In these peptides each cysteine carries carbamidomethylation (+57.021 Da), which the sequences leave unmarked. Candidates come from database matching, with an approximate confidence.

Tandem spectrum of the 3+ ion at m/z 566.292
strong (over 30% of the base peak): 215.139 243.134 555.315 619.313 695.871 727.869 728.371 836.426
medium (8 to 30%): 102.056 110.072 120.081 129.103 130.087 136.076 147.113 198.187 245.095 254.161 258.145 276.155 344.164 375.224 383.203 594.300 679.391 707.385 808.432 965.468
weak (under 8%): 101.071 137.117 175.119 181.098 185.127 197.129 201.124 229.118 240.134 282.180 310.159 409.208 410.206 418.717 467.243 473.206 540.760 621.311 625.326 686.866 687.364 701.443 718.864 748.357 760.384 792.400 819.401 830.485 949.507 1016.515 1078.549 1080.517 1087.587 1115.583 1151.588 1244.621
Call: IEPREPNLEPM(ox)VEK
Chance of being right: 0.99
Other contenders: n/a
PTMs: oxidation on M11
Molecular formula: C73H121N19O25S
Monoisotopic mass: 1695.8502 Da
Explained intensity: 81%
From protein: Protein PRRC2C (PRRC2C, Q9Y520)
Residues: 600-613
Observed mass: 1695.854 Da
Residues the ladder does not order: I1-E2, P3-E5, P6-N7, P10-M11
Fragment ions: 102.056 (imm(E)), 129.103 (y1-H2O), 130.087 (y1-NH3), 147.113 (y1), 201.124 (int. VE-CO), 215.139 (a2), 229.118 (int. VE), 240.134 (b4-NH3^2+), 243.134 (b2), 245.095 (int. PM(ox)), 254.161 (int. PR), 258.145 (y2-H2O), 276.155 (y2), 310.159 (y5^2+), 344.164 (int. PM(ox)V), 375.224 (y3), 383.203 (int. EPR), 410.206 (b7-NH3^2+), 418.717 (b7^2+), 473.206 (int. EPM(ox)V), 555.315 (y5-CH4SO), 594.300 (int. PREPN), 619.313 (y5), 625.326 (b5), 695.871 (y12-CH4SO^2+), 707.385 (int. PREPNL), 718.864 (y12-H2O^2+), 727.869 (y12^2+), 728.371 (y12^2+ 13C), 748.357 (y6), 808.432 (a7), 819.401 (b7-NH3), 836.426 (b7), 949.507 (b8), 1078.549 (b9)

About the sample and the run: The origin of the sample is Homo sapiens. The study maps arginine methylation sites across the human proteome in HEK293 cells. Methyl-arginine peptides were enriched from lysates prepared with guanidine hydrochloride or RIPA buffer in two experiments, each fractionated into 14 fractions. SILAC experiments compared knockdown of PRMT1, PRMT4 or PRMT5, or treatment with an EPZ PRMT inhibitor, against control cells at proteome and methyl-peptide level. Sample conditions: strain: HEK293; material: cells; extract: total proteome; method: SILAC labelling; fraction: 12. Proteins were proteolysed with trypsin. Fragmented using HCD.